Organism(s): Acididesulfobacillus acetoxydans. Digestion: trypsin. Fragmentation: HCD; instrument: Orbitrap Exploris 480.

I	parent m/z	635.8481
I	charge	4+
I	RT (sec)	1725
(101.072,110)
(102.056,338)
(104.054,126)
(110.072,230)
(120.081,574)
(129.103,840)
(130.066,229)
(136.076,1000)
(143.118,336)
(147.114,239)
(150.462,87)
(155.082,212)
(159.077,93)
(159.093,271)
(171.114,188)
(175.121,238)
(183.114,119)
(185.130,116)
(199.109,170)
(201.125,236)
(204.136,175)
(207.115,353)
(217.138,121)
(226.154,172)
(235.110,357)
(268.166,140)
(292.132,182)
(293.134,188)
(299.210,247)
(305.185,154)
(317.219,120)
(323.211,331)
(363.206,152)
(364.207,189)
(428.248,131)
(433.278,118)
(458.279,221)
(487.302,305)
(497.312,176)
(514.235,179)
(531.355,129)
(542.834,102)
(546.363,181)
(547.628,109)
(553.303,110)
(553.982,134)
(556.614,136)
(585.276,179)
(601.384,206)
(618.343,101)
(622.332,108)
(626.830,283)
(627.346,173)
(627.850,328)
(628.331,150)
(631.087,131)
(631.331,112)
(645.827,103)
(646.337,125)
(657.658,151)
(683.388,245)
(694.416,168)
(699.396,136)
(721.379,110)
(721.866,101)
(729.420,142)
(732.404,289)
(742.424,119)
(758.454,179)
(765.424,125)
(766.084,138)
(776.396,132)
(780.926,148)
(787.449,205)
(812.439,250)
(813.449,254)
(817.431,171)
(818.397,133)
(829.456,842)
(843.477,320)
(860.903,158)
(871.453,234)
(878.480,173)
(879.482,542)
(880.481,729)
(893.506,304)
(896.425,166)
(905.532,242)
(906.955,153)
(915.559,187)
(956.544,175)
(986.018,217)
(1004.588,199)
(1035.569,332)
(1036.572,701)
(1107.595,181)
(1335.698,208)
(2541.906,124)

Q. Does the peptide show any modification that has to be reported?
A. The answer is no.

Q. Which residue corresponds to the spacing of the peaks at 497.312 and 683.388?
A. The gap comes to 186.076. The residue that fits is tryptophan (W), residue mass 186.079.

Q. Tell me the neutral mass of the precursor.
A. Applying (m/z − 1.00728) × 4 yields 2539.363 Da.

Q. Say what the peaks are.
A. 147.11 -> y1+, 204.14 -> y2+, 305.19 -> y3+, 531.36 -> y5+, 694.42 -> y6+, 1335.70 -> y12+, 732.40 -> y13++, 780.93 -> y14++, 829.46 -> y15++, 553.30 -> y15+++, 299.21 -> b3+, 497.31 -> b5+, 683.39 -> b6+, 812.44 -> b7+, 129.10 -> y1-H2O+, 201.13 -> y4-NH3++, 183.11 -> b2-NH3+, 268.17 -> int AVP, 323.21 -> int PPK, 514.24 -> int PTWE, 101.07 -> imm. Q, 102.06 -> imm. E, 120.08 -> imm. F, 136.08 -> imm. Y, 159.09 -> imm. W, 813.45 -> b7+ isotope

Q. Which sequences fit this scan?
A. KAVPTWEAPPKPGPDQFYLLTGK
Certainty: very high

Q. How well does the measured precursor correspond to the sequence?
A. The calculated m/z comes out at 635.8442, for an error of +6.2 ppm.